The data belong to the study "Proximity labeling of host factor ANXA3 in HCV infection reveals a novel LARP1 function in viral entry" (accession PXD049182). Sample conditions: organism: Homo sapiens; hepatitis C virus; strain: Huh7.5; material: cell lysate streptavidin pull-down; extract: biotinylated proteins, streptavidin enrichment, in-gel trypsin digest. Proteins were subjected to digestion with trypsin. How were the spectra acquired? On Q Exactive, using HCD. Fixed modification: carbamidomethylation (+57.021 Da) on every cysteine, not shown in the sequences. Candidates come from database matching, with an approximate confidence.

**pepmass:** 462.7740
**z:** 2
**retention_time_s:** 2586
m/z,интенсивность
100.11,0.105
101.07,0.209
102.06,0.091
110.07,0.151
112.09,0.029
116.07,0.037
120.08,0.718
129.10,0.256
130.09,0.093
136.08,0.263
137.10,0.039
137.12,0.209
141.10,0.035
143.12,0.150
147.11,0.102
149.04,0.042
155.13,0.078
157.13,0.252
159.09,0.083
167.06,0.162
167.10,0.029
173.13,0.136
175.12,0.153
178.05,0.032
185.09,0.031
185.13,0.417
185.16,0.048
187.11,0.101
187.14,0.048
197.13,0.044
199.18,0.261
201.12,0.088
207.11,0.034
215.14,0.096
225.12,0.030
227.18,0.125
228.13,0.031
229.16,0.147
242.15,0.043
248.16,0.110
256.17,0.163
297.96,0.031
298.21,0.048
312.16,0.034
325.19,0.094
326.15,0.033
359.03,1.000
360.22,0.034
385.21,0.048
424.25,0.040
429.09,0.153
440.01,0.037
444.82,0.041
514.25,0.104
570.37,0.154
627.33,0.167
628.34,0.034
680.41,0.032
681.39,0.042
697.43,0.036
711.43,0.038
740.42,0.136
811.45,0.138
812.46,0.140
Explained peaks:
256.17 → y2
385.21 → y3
514.25 → y4
627.33 → y5
811.45 → y7
185.13 → b2
298.21 → b3
740.42 → b7
157.13 → a2
102.06 → E immonium
812.46 → y7 M+1
Top candidate: IALLEEAR[Label:13C(6)15N(4)] (prob. 99%)
PTMs: a heavy SILAC label on R8; Monoisotopic mass: 923.5316 Da; Observed mass: 923.533 Da